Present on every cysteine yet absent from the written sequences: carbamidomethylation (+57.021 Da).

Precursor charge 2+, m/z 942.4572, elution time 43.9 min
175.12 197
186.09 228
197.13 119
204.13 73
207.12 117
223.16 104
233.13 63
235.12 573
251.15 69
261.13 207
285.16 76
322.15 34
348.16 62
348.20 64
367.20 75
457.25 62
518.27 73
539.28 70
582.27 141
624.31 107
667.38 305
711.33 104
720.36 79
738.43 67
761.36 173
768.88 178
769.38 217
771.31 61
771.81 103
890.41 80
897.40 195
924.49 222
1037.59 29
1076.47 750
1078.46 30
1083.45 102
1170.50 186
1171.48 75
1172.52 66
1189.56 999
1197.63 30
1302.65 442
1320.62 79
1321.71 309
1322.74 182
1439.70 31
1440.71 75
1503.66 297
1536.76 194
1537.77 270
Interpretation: M(+15.99)LSPHILGEEHYNTAR
P(correct): 99%
Monoisotopic mass: 1882.8996 Da
Bonds covered: 10 of 15
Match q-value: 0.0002
Measured neutral mass: 1882.900 Da
Residues the ladder does not order: M1-L2, G8-E9, Y12-A15
Peak identities: 175.12 = y1; 624.31 = y5; 761.36 = y6; 890.41 = y7; 1076.47 = y9; 1189.56 = y10; 1302.65 = y11; 1439.70 = y12; 720.36 = y12^2; 1536.76 = y13; 768.88 = y13^2; 261.13 = b2; 348.16 = b3; 582.27 = b5; 197.13 = b2-CH4SO; 518.27 = b5-CH4SO; 233.13 = a2; 207.12 = int. PH-CO; 223.16 = int. HI-CO; 235.12 = int. PH; 251.15 = int. HI; 322.15 = int. SPH; 348.20 = int. PHI; 769.38 = y13^2 M+1; 1537.77 = y13 M+1

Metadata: Material from Arabidopsis thaliana was analysed. Sample details: strain: Col-0; material: roots; treatment: naphthyl acetic acid; dose: 5 µM; time: 3 days after treatment (17 days growth); medium: 0.3x Murashige and Skoog, 1% sucrose, liquid; extract: anti-GFP co-immunoprecipitation of crosslinked microsomes. Protease used: trypsin. Instrument: Q Exactive.